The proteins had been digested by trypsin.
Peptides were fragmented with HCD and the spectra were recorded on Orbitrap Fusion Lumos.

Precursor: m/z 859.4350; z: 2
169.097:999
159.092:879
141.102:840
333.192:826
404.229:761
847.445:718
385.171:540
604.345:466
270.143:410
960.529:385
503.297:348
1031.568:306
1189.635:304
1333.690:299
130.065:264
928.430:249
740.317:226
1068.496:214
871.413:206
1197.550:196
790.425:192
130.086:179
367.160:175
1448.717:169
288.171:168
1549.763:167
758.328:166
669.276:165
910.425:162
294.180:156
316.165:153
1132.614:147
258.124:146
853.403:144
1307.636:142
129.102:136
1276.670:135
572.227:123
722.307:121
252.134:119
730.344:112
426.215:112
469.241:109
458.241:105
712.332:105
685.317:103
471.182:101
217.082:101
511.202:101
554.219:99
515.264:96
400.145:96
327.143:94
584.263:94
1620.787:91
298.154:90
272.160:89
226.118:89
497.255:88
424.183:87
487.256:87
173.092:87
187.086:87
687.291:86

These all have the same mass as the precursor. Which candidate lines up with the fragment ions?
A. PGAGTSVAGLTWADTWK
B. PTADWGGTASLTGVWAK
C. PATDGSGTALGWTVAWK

It's C: PATDGSGTALGWTVAWK.

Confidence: very strong
Assignments:
129.102: y1-18
130.086: y1-17
141.102: a2
159.092: immonium W
169.097: b2
173.092: internal AT
217.082: internal TD
252.134: b3-18
258.124: internal AW
270.143: b3
272.160: internal TVA
316.165: y2-17
333.192: y2
367.160: b4-18
385.171: b4
404.229: y3
424.183: b5-18
458.241: internal LGWT
503.297: y4
604.345: y5
687.291: b8
740.317: b9-18
758.328: b9
790.425: y6
847.445: y7
853.403: b10-18
871.413: b10
910.425: b11-18
928.430: b11
960.529: y8
1031.568: y9
1132.614: y10
1189.635: y11
1197.550: b13-18
1276.670: y12
1333.690: y13
1448.717: y14
1549.763: y15
1620.787: y16